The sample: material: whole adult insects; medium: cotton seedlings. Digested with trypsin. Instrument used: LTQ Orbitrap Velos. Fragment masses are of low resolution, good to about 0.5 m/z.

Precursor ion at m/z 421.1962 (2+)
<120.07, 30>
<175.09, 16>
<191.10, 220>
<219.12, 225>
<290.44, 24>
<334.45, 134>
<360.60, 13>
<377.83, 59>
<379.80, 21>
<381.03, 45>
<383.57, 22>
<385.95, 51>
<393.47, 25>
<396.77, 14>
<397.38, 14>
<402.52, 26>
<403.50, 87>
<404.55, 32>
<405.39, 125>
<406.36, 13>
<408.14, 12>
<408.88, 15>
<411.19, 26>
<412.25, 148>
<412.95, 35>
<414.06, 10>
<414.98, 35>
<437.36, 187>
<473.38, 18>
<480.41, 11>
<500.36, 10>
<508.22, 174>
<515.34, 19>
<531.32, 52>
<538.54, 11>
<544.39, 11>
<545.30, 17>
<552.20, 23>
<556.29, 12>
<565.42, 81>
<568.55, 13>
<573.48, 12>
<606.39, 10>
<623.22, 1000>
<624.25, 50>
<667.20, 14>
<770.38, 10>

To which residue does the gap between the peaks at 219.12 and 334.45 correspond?
It works out to 115.33, which fits aspartate (D) (residue mass 115.03).

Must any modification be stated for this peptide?
No, nothing to report.

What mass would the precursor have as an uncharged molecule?
It comes to 840.378 Da, via (m/z − 1.00728) × 2.

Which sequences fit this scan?
AFDAFDR
Est. probability: 99%
Could also be: none close

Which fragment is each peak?
imm F (120.07), a2 (191.10), b2 (219.12), y2 (290.44), b3 (334.45), y6^2+ (385.95), b4 (405.39), b4 13C (406.36), precursor-H2O^2+ (412.25), y3 (437.36), y4 (508.22), b5 (552.20), y5 (623.22), y5 13C (624.25)

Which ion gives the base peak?
The ion observed at m/z 623.22 is y5. It represents the last 5 residues (DAFDR), charge 1+.

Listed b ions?
b2, b3, b4 and b5.